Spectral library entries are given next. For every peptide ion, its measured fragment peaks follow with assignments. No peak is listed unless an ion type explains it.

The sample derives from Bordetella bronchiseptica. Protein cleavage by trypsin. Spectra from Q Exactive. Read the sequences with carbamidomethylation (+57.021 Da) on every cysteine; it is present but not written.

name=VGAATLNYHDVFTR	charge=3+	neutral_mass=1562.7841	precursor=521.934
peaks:
101.071; 24 "internal GA-CO"
110.071; 39 "imm H"
115.087; 16 "internal AA-CO"
120.081; 8 "imm F"
129.066; 34 "internal GA"
129.102; 33 "a2"
136.075; 10 "imm Y"
143.081; 10 "internal AA"
145.096; 11 "internal AT-CO"
155.081; 25 "internal AT-H2O"
157.097; 100 "b2"
173.092; 21 "internal AT"
175.119; 33 "y1"
187.144; 35 "internal TL-CO"
197.128; 8 "internal TL-H2O"
200.103; 30 "internal GAA"
215.139; 15 "internal TL"
226.118; 12 "internal AAT-H2O"
228.134; 41 "b3"
244.128; 15 "internal AAT"
253.093; 11 "internal HD"
259.139; 10 "y2-NH3"
276.166; 12 "y2"
329.181; 10 "internal TLN"
416.155; 8 "internal YHD"
423.234; 18 "y3"
526.251; 9 "y8 2+"
633.314; 8 "y10 2+"
637.328; 60 "y5"
774.388; 66 "y6"
937.450; 45 "y7"
1034.468; 10 "y8-NH3"
1051.494; 64 "y8"
1164.570; 18 "y9"
Reliability: 99%